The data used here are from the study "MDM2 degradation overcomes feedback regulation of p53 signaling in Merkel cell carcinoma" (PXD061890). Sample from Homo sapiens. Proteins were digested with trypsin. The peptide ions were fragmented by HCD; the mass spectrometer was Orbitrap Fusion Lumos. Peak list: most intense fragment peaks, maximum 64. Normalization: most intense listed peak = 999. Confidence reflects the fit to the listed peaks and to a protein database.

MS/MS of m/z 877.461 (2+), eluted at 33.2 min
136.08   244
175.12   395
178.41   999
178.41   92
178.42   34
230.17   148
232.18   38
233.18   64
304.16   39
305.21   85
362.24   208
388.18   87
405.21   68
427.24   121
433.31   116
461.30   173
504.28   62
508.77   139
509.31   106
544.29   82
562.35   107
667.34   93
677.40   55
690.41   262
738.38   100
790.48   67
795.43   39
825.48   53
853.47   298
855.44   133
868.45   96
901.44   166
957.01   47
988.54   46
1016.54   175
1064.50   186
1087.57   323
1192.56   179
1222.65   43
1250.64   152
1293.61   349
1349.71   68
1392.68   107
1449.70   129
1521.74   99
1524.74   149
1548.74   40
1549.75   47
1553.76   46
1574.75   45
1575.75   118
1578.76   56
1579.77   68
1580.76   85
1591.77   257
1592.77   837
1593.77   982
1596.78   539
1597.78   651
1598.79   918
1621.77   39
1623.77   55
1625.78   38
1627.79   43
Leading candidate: (+304.21)-GVTQYYAYVTER, 99%
Molecular formula: C74[13C]7H121N17[15N]2O24
Calculated mass: 1752.9007 Da
Share of listed intensity explained: 37%
Bond coverage: 11 of 11
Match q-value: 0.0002
Protein match: Probable ATP-dependent RNA helicase DDX6 (DDX6, P26196)
Location: 308-319
Species: Homo sapiens
Order not fixed by the main ion series: none
Fragment matches: 136.08 Imm-Y; 175.12 y1; 304.16 y2; 305.21 tag ion; 362.24 b1; 388.18 y3-NH3; 405.21 y3; 433.31 a2; 461.30 b2; 504.28 y4; 562.35 b3; 667.34 y5; 690.41 b4; 738.38 y6; 825.48 a5; 853.47 b5; 868.45 precursor-H2O²⁺; 901.44 y7; 988.54 a6; 1016.54 b6; 1064.50 y8; 1087.57 b7; 1192.56 y9; 1222.65 a8; 1250.64 b8; 1293.61 y10; 1349.71 b9; 1392.68 y11